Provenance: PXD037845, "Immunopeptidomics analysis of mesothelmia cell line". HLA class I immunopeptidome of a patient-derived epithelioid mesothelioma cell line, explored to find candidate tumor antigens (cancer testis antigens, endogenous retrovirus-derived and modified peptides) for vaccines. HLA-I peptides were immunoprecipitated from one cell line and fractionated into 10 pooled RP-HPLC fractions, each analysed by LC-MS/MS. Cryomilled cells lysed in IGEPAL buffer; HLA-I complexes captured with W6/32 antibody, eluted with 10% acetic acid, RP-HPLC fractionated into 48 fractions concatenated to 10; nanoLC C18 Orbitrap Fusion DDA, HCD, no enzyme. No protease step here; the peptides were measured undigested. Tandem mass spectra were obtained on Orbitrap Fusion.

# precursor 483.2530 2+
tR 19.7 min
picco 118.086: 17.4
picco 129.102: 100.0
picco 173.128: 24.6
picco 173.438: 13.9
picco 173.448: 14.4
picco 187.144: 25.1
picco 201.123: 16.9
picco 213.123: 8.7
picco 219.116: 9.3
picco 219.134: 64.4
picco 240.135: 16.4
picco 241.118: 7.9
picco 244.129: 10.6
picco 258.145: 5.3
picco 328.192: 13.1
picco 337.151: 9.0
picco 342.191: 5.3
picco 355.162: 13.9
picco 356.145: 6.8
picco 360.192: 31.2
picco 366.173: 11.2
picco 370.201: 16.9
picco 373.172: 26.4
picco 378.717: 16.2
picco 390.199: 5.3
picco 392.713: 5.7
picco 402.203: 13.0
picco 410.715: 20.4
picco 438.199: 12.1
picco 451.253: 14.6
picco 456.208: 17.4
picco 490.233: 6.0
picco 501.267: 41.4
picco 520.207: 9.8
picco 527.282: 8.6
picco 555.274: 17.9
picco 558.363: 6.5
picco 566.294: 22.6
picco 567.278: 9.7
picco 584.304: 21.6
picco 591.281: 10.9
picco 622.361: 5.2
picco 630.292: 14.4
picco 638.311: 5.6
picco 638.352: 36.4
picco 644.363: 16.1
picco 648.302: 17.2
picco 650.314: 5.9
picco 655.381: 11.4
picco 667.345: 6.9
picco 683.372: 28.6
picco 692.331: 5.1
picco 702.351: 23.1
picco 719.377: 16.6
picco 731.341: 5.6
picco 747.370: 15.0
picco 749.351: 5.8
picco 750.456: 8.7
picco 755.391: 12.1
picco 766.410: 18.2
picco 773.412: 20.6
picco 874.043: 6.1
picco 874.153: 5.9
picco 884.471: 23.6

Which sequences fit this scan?
KEDKM[+15.9949]VTV
Estimated probability: 0.99
Lower-ranked matches: none

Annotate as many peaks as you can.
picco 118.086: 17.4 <y1+>
picco 129.102: 100.0 <none>
picco 173.128: 24.6 <none>
picco 173.438: 13.9 <none>
picco 173.448: 14.4 <none>
picco 187.144: 25.1 <none>
picco 201.123: 16.9 <y2-H2O+>
picco 213.123: 8.7 <none>
picco 219.116: 9.3 <none>
picco 219.134: 64.4 <y2+>
picco 240.135: 16.4 <b2-H2O+>
picco 241.118: 7.9 <b2-NH3+>
picco 244.129: 10.6 <none>
picco 258.145: 5.3 <b2+>
picco 328.192: 13.1 <none>
picco 337.151: 9.0 <none>
picco 342.191: 5.3 <none>
picco 355.162: 13.9 <b3-H2O+>
picco 356.145: 6.8 <b3-NH3+>
picco 360.192: 31.2 <none>
picco 366.173: 11.2 <none>
picco 370.201: 16.9 <none>
picco 373.172: 26.4 <b3+>
picco 378.717: 16.2 <none>
picco 390.199: 5.3 <none>
picco 392.713: 5.7 <none>
picco 402.203: 13.0 <none>
picco 410.715: 20.4 <none>
picco 438.199: 12.1 <none>
picco 451.253: 14.6 <prec-CH4SO++>
picco 456.208: 17.4 <none>
picco 490.233: 6.0 <internal DKM[+15.9949]V>
picco 501.267: 41.4 <b4+>
picco 520.207: 9.8 <internal EDKM[+15.9949]>
picco 527.282: 8.6 <none>
picco 555.274: 17.9 <none>
picco 558.363: 6.5 <none>
picco 566.294: 22.6 <none>
picco 567.278: 9.7 <none>
picco 584.304: 21.6 <b5-CH4SO+>
picco 591.281: 10.9 <none>
picco 622.361: 5.2 <none>
picco 630.292: 14.4 <b5-H2O+>
picco 638.311: 5.6 <none>
picco 638.352: 36.4 <none>
picco 644.363: 16.1 <y6-CH4SO+>
picco 648.302: 17.2 <b5+>
picco 650.314: 5.9 <none>
picco 655.381: 11.4 <none>
picco 667.345: 6.9 <none>
picco 683.372: 28.6 <b6-CH4SO+>
picco 692.331: 5.1 <none>
picco 702.351: 23.1 <none>
picco 719.377: 16.6 <a6+>
picco 731.341: 5.6 <none>
picco 747.370: 15.0 <b6+>
picco 749.351: 5.8 <none>
picco 750.456: 8.7 <none>
picco 755.391: 12.1 <none>
picco 766.410: 18.2 <none>
picco 773.412: 20.6 <none>
picco 874.043: 6.1 <none>
picco 874.153: 5.9 <none>
picco 884.471: 23.6 <none>

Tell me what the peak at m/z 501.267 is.
m/z 501.267 is due to b4+, that is, the first 4 residues (KEDK), charge 1+.

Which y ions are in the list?
y1 and y2.

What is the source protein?
Zinc finger protein 483 (ZNF483, Q8TF39), residues 153 to 160.